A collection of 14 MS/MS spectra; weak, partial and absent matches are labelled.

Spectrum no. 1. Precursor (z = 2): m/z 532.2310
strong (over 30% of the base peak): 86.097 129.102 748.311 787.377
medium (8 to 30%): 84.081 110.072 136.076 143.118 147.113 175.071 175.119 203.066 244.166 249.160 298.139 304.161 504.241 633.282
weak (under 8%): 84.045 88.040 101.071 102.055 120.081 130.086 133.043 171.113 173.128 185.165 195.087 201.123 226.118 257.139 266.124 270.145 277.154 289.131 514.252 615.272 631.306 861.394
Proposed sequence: DSIDEAEER
Probability: 99%
Formula: C41H66N12O21; Intensity explained: 52%; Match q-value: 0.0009; Observed mass: 1062.447 Da
Peak identities:
y1	175.119
y2	304.161
y4	504.241
y5	633.282
y6	748.311
y7	861.394
b2	203.066
y5-H2O	615.272
b3-H2O	298.139
a1	88.040
a2	175.071
int SI-CO	173.128
int SI	201.123
imm E-H2O	84.045
imm L/I	86.097
imm E	102.055

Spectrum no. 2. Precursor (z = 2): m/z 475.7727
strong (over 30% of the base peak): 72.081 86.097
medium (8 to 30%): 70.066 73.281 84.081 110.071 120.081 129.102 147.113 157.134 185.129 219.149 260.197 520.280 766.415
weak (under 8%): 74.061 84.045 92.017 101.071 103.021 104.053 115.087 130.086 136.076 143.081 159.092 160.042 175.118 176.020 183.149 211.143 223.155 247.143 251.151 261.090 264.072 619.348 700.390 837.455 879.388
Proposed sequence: LAFVMELK
Probability: 99%
Formula: C45H75N9O11S; Intensity explained: 74%; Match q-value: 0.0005; Observed mass: 949.531 Da
Peak identities:
y1	147.113
y2	260.197
y4	520.280
y5	619.348
y6	766.415
y7	837.455
b2	185.129
y1-H2O	129.102
y1-NH3	130.086
a2	157.134
int FV-CO	219.149
int FV	247.143
int ME	261.090
imm V	72.081
imm E-H2O	84.045
imm K-NH3	84.081
imm L/I	86.097
imm M	104.053
imm F	120.081

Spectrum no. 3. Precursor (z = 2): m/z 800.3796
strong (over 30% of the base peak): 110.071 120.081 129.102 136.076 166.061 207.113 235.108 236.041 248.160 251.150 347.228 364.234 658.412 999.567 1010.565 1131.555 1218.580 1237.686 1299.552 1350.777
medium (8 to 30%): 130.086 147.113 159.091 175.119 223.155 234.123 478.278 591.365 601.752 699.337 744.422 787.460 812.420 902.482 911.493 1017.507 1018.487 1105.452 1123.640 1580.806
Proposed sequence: YAFSNDDEPTIVTK
Probability: 99%
Formula: C71H106N16O26; Intensity explained: 51%; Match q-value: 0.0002; Observed mass: 1598.745 Da
Peak identities:
y1	147.113
y2	248.160
y3	347.228
y6	658.412
y7	787.460
y8	902.482
y9	1017.507
y10	1131.555
y11	1218.580
b2	235.108
y1-H2O	129.102
y1-NH3	130.086
a2	207.113
imm F	120.081
imm Y	136.076

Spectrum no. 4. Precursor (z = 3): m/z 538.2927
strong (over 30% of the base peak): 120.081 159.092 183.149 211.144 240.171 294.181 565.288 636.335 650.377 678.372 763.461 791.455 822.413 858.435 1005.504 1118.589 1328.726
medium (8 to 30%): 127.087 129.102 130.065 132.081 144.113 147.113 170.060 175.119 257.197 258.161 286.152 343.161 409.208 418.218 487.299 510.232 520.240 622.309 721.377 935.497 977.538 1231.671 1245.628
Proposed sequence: FRNFLLWVQDFK
Probability: 99%
Formula: C80H113N19O17; Intensity explained: 58%; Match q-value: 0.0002; Observed mass: 1611.856 Da
Peak identities:
y1	147.113
y2	294.181
y3	409.208
y5	636.335
y6	822.413
y7	935.497
b3	418.218
b4	565.288
b5	678.372
b6	791.455
b7	977.538
y1-H2O	129.102
y4-NH3	520.240
a5	650.377
a6	763.461
int VQD	343.161
imm F	120.081
imm W	159.092

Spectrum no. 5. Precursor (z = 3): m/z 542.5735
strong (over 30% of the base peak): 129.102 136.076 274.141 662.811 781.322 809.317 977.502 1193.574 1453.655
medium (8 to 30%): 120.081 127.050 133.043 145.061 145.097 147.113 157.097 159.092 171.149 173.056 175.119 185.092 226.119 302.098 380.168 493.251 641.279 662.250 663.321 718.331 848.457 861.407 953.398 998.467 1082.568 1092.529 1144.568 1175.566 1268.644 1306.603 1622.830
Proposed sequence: GDEMTDESLESTRR
Probability: 99%
Formula: C62H104N20O29S; Intensity explained: 41%; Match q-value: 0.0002; Observed mass: 1624.699 Da
Peak identities:
y1	175.119
y7	848.457
y8	977.502
y9	1092.529
y10	1193.574
y11(2+)	662.811
y12	1453.655
b2	173.056
b3	302.098
y10-H2O	1175.566
y11-H2O	1306.603
y12-H2O(2+)	718.331
a2	145.061

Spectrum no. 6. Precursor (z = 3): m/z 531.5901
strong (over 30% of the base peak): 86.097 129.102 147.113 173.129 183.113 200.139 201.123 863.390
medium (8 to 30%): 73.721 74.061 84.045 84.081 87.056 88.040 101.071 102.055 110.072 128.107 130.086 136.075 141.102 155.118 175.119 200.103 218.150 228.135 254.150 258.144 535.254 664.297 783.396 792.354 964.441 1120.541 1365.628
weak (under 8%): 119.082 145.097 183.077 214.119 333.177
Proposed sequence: NISGTSSYHEQLEK
Probability: 90%
Formula: C67H105N19O26; Intensity explained: 69%; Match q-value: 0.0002; Observed mass: 1591.748 Da
Peak identities:
y1	147.113
y1(2+)	74.061
y6	783.396
y9	1120.541
y12	1365.628
b2	228.135
y1-H2O	129.102
y1-NH3	130.086
y2-H2O	258.144
b8-H2O	792.354
a1	87.056
a2	200.139
int IS-CO	173.129
int IS-H2O	183.113
int IS	201.123
imm E-H2O	84.045
imm K-NH3	84.081
imm L/I	86.097
imm Q	101.071
imm E	102.055
imm H	110.072
imm Y	136.075

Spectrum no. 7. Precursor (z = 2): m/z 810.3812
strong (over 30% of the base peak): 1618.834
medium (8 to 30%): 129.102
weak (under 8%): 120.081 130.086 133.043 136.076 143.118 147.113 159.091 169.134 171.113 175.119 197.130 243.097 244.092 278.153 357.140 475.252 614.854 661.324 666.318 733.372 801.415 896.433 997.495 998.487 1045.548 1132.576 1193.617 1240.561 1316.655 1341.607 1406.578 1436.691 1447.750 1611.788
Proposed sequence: [Acetyl]-AENMSSEQLLEQAK
Probability: 90%
Formula: C66H110N18O27S; Intensity explained: 13%; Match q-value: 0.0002; Observed mass: 1618.748 Da
Peak identities:
y1	147.113
y4	475.252
y9	1045.548
y10	1132.576
b2	243.097
b3	357.140
y1-H2O	129.102
y1-NH3	130.086

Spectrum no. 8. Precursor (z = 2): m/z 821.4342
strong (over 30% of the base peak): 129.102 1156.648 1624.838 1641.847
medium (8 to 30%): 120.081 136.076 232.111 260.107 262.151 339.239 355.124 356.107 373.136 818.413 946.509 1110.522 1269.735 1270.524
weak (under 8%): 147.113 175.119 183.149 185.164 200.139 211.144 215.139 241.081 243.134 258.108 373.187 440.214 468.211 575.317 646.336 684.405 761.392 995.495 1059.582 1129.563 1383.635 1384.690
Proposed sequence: QEDIPLKGWAIESR
Probability: 99%
Formula: C73H116N20O23; Intensity explained: 59%; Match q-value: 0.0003; Observed mass: 1640.854 Da
Peak identities:
y1	175.119
y2	262.151
y5	575.317
y6	761.392
y7	818.413
y8	946.509
y10	1156.648
y11	1269.735
b2	258.108
b3	373.136
y3-H2O	373.187
b2-NH3	241.081
b3-H2O	355.124
b3-NH3	356.107
b4-H2O	468.211
precursor	1641.847
int IP-CO	183.149
int IP	211.144
int IE-CO	215.139
int IE	243.134
int PLK	339.239

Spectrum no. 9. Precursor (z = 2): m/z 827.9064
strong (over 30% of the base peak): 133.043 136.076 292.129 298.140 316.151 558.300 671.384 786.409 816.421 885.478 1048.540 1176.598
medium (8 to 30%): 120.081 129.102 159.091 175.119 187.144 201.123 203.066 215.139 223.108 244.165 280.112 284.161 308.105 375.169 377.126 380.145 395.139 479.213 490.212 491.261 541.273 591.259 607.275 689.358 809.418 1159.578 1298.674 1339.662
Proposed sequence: DSLYQYVDIPNTAR
Probability: 99%
Formula: C73H111N19O25; Intensity explained: 67%; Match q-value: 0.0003; Observed mass: 1653.798 Da
Peak identities:
y1	175.119
y5	558.300
y6	671.384
y7	786.409
y8	885.478
y9	1048.540
y10	1176.598
y11	1339.662
b2	203.066
b3	316.151
b4	479.213
b5	607.275
y5-NH3	541.273
y10-NH3	1159.578
b3-H2O	298.140
int SL	201.123
int YQ	292.129
imm Y	136.076

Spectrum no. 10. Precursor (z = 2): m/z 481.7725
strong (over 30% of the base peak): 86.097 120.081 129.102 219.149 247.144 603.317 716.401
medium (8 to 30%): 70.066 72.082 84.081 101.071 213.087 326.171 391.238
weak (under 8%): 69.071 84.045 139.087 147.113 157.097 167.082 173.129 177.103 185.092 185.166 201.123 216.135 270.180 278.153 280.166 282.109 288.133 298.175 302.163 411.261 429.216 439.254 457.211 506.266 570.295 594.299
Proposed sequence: FVIPDIMK
Probability: 99%
Formula: C46H75N9O11S; Intensity explained: 88%; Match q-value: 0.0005; Observed mass: 961.530 Da
Peak identities:
y1	147.113
y2	278.153
y3	391.238
y4	506.266
y5	603.317
y5(2+)	302.163
y6	716.401
b2	247.144
y1-H2O	129.102
a2	219.149
int PD-CO	185.092
int PD	213.087
int IPD	326.171
int IPDI	439.254
int PDIM	457.211
imm P	70.066
imm V	72.082
imm K-NH3	84.081
imm L/I	86.097
imm F	120.081

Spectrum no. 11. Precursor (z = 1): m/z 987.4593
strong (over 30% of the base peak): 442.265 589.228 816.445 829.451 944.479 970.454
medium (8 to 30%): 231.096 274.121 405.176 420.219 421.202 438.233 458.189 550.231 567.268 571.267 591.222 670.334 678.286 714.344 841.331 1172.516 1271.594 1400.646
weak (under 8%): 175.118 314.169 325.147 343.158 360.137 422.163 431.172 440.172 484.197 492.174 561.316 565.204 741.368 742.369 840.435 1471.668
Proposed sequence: LC[Carbamidomethyl]FEQYK
Probability: 90%
Formula: C45H66N10O13S; Intensity explained: 13%; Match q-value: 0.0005; Observed mass: 986.452 Da
Peak identities:
y3	438.233
y4	567.268
y5	714.344
b2	274.121
b4	550.231
b5	678.286
y3-H2O	420.219

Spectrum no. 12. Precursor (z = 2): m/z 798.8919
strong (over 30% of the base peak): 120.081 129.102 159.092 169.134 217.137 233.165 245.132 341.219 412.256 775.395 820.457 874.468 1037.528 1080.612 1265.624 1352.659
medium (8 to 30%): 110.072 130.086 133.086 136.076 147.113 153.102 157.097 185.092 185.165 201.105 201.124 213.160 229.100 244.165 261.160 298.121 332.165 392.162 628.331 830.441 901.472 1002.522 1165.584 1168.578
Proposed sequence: IMSPMYVFTDAPPK
Probability: 99%
Formula: C74H113N15O20S2; Intensity explained: 66%; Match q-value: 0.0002; Observed mass: 1595.769 Da
Peak identities:
y1	147.113
y2	244.165
y3	341.219
y4	412.256
y6	628.331
y7	775.395
y8	874.468
y9	1037.528
y10	1168.578
y11	1265.624
y12	1352.659
b2	245.132
b3	332.165
y1-H2O	129.102
y1-NH3	130.086
a2	217.137
int SP-CO	157.097
int SP	185.092
int PM-CO	201.105
int PM	229.100
int PMY	392.162
imm F	120.081
imm Y	136.076

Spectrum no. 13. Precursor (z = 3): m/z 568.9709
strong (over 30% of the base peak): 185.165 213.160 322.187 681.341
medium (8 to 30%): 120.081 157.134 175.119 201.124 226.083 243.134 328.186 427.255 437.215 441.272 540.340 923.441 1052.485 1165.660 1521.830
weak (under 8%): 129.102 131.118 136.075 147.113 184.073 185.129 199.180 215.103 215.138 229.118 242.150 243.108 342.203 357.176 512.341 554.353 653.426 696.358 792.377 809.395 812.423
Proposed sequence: VIVDILENQLMDFR
Probability: 99%
Formula: C76H125N19O23S; Intensity explained: 80%; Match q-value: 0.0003; Observed mass: 1703.891 Da
Peak identities:
y1	175.119
y2	322.187
y3	437.215
y5	681.341
y6	809.395
y7	923.441
y8	1052.485
b2	213.160
b4	427.255
b5	540.340
b6	653.426
y6-NH3	792.377
a2	185.165
a5	512.341
int DI-CO	201.124
int VD	215.103
int LE-CO	215.138
int DI	229.118
int QL	242.150
int NQ	243.108
int LE	243.134
int IVD	328.186
int DIL	342.203
int LEN	357.176
int IVDI	441.272
imm F	120.081

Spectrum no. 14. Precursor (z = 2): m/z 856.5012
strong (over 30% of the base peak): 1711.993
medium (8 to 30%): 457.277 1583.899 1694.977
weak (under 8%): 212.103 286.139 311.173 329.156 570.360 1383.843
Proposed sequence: RGDIVVAGIGRPQFVK
Probability: 60%
Observed mass: 1710.988 Da
Peak identities:
y13	1383.843
b3	329.156
precursor	1711.993

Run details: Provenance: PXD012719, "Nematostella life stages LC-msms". Species: Nematostella vectensis. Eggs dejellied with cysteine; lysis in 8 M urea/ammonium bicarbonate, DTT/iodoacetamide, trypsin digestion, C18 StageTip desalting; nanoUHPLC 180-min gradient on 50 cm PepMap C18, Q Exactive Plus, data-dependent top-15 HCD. Digestion was done with trypsin. Where isotope peaks gave a fragment's charge, it was converted to its singly charged m/z.